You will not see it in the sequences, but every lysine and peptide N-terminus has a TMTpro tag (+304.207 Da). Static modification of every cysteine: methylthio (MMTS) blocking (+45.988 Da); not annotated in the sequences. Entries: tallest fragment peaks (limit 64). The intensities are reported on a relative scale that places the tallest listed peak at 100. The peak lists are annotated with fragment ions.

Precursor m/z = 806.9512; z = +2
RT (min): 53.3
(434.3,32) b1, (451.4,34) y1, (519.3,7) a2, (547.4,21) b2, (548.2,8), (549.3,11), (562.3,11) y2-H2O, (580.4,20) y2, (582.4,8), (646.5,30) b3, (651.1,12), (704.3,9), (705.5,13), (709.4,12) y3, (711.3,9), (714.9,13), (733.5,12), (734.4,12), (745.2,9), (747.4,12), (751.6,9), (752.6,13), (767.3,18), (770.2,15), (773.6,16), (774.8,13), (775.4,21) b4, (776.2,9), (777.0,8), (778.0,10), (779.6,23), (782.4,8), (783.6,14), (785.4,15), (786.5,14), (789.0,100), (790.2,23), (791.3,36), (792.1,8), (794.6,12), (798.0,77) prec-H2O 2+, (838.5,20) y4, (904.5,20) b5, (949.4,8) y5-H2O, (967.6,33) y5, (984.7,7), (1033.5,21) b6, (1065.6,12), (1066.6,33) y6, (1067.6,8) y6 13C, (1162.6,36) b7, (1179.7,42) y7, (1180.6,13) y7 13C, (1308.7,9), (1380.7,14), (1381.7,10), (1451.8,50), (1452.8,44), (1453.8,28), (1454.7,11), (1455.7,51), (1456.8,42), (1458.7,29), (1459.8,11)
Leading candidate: EIVEEEEK 0.99
Chemical formula: C58[13C]14H119N11[15N]4O25; Precursor mass error: +1.6 ppm; Explained intensity: 38%; Cleavages seen: 7 of 7; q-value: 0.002; From protein: cGMP-inhibited 3',5'-cyclic phosphodiesterase 3B (PDE3B, Q13370); Taxon: Homo sapiens; Order not shown by the fragments: none

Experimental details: Species of origin: Homo sapiens. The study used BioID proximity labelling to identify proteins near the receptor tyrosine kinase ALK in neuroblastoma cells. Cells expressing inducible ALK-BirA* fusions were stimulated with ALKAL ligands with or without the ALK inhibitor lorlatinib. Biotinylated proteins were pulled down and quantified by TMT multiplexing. Sample conditions: strain: neuroblastoma cell line expressing inducible ALK-BirA*; material: cells; extract: streptavidin pull-down of biotinylated proteins. Proteins were cut into peptides with trypsin. Acquired on Orbitrap Fusion Lumos with CID. Low-resolution MS/MS; allow 0.5 m/z on fragment masses.